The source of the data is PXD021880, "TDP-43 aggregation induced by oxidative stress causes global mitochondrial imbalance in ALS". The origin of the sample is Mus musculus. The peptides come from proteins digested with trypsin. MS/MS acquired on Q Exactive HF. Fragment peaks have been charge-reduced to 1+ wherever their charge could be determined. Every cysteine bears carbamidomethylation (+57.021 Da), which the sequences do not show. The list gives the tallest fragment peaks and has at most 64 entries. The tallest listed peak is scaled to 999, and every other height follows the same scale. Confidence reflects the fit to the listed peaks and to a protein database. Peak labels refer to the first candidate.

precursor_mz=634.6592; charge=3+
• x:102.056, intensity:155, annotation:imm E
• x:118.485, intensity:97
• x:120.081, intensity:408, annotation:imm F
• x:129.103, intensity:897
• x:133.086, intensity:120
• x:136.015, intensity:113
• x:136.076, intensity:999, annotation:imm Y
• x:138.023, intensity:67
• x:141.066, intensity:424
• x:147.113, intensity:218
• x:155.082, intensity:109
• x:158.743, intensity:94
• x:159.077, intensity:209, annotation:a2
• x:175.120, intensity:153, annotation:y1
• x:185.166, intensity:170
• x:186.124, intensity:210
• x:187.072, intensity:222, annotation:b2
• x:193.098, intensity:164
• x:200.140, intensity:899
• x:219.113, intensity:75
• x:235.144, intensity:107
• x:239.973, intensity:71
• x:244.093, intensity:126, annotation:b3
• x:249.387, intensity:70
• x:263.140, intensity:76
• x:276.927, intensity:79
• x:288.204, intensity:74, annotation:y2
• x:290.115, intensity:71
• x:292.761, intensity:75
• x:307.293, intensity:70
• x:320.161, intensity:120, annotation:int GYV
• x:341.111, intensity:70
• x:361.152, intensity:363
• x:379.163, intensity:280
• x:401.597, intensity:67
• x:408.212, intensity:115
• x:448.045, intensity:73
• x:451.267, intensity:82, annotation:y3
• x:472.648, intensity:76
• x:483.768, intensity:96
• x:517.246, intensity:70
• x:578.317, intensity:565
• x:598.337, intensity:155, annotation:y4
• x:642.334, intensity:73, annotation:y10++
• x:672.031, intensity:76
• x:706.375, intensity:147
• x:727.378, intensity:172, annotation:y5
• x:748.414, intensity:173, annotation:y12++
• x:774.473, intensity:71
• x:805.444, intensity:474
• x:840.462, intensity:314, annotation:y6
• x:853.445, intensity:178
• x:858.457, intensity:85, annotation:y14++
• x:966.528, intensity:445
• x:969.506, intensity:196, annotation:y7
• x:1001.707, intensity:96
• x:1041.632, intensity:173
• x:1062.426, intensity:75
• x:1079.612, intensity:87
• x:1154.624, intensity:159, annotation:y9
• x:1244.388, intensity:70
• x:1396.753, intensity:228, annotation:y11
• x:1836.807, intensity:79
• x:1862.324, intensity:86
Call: ADGYVLEGKELEFYLR (firm, 99%)
Monoisotopic mass: 1900.9571 Da
Mass error: -0.7 ppm
Intensity explained: 34%
Backbone bonds with an ion: 13 of 15
From protein: Small ribosomal subunit protein eS8 (Rps8, P62242)
Protein's organism: Mus musculus
Residues whose order the peaks leave open: A1-D2, G8-K9